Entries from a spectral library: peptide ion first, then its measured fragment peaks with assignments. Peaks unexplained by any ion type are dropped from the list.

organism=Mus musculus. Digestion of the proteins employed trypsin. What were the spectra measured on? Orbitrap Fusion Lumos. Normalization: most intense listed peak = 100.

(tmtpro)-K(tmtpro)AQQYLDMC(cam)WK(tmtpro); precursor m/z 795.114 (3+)
451.32(100) <y1>
728.43(83) <b7(2+)>
305.22(53) <cleaved tag>
797.45(53) <y3>
532.84(51) <b4(2+)>
637.40(50) <y2>
614.38(40) <b5(2+)>
468.81(33) <b3(2+)>
928.48(27) <y4>
136.08(23) <imm(Y)>
159.09(22) <imm(W)>
101.07(20) <imm(Q)>
369.27(19) <b1(2+)>
1043.50(18) <y5>
1156.59(18) <y6>
737.52(17) <b1>
404.79(15) <b2(2+)>
Reliability: confident, 99%

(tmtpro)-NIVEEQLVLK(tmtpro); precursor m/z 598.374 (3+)
532.34(100) <b2>
451.32(84) <y1>
631.41(80) <b3>
564.41(74) <y2>
760.46(67) <b4>
419.26(38) <b1>
102.06(35) <imm(E)>
663.48(30) <y3>
889.50(28) <b5>
241.08(19) <EE-18 internal>
1017.56(18) <b6>
240.10(18) <EQ-18 internal>
305.22(17) <cleaved tag>
101.07(16) <imm(Q)>
504.35(14) <a2>
258.11(13) <EQ internal>
259.09(11) <EE internal>
776.56(9) <y4>
369.14(7) <EEQ-18 internal>
989.57(6) <a6>
603.42(5) <a3>
229.12(5) <VE internal>
861.50(3) <a5>
391.26(3) <a1>
387.15(2) <EEQ internal>
201.12(2) <VE-28 internal>
Reliability: confident, 99%

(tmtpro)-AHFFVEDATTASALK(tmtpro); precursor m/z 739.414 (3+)
513.31(100) <b2>
451.32(59) <y1>
564.41(49) <y2>
575.80(37) <b7(2+)>
120.08(36) <imm(F)>
330.69(34) <b3(2+)>
404.23(31) <b4(2+)>
110.07(25) <imm(H)>
305.22(23) <cleaved tag>
257.16(17) <b2(2+)>
453.76(16) <b5(2+)>
485.31(14) <a2>
376.25(13) <b1>
518.28(9) <b6(2+)>
635.45(7) <y3>
Reliability: confident, 99%

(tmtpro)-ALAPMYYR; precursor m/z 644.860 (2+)
560.38(100) <b3>
175.12(97) <y1>
136.08(88) <imm(Y)>
489.34(72) <b2>
712.32(61) <y5-17>
729.33(41) <y5>
376.25(40) <b1>
392.17(40) <PMY internal>
305.22(33) <cleaved tag>
788.47(32) <b5>
158.09(27) <y1-17>
321.16(25) <y2-17>
484.22(25) <y3-17>
800.38(23) <y6>
951.53(22) <b6>
913.46(22) <y7>
555.23(15) <PMYY internal>
783.35(14) <y6-17>
338.18(14) <y2>
348.26(14) <a1>
112.09(11) <imm(R-17)>
501.25(9) <y3>
Reliability: confident, 99%

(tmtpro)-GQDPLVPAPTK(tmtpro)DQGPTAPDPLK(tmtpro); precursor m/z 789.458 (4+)
605.32(100) <b3>
661.46(70) <y3>
815.46(48) <b5>
451.32(31) <y1>
914.53(29) <b6>
873.54(28) <y5>
702.38(16) <b4>
787.46(14) <a5>
490.30(14) <b2>
331.23(13) <y3(2+)>
564.41(11) <y2>
183.15(9) <PL-28 internal>
746.44(8) <PTK(tmtpro)D internal>
185.09(7) <DP-28 internal>
886.54(7) <a6>
305.22(6) <cleaved tag>
213.09(6) <DP internal>
141.10(6) <PA-28 internal>
1037.60(5) <y14(2+)+i>
931.52(5) <PTK(tmtpro)DQG internal>
211.15(5) <PL internal>
776.49(4) <y4>
1121.16(4) <y16(2+)>
362.24(4) <b1>
1037.11(4) <y14(2+)>
169.10(4) <PA internal>
631.42(3) <PTK(tmtpro) internal>
944.58(3) <y6>
1142.69(3) <y8>
437.28(2) <y5(2+)>
Reliability: confident, 99%